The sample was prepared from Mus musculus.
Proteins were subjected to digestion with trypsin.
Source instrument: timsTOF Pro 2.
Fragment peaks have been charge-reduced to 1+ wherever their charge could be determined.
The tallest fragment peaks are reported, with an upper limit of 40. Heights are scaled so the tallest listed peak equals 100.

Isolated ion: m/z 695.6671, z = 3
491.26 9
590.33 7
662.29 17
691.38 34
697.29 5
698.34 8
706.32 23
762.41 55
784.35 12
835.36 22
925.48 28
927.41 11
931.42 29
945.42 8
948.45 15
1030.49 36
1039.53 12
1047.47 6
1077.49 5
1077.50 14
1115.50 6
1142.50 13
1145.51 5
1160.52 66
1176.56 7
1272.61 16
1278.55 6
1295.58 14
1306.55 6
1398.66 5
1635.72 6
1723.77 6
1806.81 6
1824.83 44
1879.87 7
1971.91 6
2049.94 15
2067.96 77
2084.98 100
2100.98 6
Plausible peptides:
#1 LFTAHNNM(ox)TNYATVWASK: 99%
Modifications: oxidation on M8; Chemical formula: C93H137N25O28S; Monoisotopic mass: 2083.9786 Da; Precursor error: +0.4 ppm; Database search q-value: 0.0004; Organism: Mus musculus; Neutral mass: 2083.979 Da
Peak labels: prec = 2084.98; b_10 = 1160.52; y_7 = 762.41; y_16 = 1824.83; y_6 = 691.38; y_8 = 925.48; b_11²⁺ = 662.29; b_10-H2O = 1142.50; b_8-H2O = 927.41; y_4 = 491.26; b_8 = 945.42; y_5 = 590.33; b_11-NH3 = 1306.55; y_16-H2O = 1806.81; y_15 = 1723.77; y_17 = 1971.91; y_14-NH3 = 1635.72